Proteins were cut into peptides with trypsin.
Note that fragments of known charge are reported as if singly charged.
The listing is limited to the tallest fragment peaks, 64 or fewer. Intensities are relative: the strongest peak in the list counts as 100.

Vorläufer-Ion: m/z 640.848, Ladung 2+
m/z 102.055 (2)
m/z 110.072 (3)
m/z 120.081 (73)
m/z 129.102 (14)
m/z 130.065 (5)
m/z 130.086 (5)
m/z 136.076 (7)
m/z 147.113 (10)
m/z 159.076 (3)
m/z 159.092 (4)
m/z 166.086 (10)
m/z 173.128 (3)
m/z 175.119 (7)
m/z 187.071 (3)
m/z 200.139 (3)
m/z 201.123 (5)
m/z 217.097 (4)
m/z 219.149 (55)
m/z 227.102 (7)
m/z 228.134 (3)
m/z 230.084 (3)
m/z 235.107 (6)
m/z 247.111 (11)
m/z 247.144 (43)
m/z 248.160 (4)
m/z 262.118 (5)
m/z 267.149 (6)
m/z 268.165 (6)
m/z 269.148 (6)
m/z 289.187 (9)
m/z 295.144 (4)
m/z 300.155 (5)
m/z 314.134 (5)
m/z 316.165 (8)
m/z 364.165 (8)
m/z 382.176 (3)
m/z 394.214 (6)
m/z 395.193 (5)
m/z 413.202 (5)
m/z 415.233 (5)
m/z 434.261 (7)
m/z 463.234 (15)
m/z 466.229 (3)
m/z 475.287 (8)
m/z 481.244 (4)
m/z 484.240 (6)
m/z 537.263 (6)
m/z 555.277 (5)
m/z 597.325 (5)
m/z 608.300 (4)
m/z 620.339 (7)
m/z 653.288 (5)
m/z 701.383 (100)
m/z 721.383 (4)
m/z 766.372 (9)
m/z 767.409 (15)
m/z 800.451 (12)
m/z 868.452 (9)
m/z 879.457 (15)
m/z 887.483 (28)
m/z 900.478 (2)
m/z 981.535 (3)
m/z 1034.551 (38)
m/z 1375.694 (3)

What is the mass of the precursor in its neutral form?
Neutral mass: 1279.681 Da; formula: (m/z − 1.00728) × 2.

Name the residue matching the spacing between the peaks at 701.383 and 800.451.
The match is valine (V): gap 99.068, residue mass 99.068.

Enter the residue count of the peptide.
It has 12 residues.

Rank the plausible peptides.
VFFSVPESVAAK (confidence 0.99)

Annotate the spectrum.
102.055 -> imm E, 120.081 -> imm F, 129.102 -> y1-18, 130.086 -> y1-17, 147.113 -> y1, 200.139 -> y2-18, 201.123 -> y2-17, 217.097 -> internal-FS-18, 219.149 -> a2, 227.102 -> internal-PE, 235.107 -> internal-FS, 247.144 -> b2, 267.149 -> internal-FF-28, 289.187 -> y3, 295.144 -> internal-FF, 314.134 -> internal-PES, 364.165 -> internal-FFS-18, 382.176 -> internal-FFS, 394.214 -> b3, 413.202 -> internal-SVPE, 463.234 -> b4-18, 475.287 -> y5, 481.244 -> b4, 484.240 -> internal-PESVA, 555.277 -> internal-PESVAA, 701.383 -> y7, 800.451 -> y8, 887.483 -> y9, 1034.551 -> y10

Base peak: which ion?
Assignment for m/z 701.383: y7, i.e. the last 7 residues (PESVAAK), charge 1+.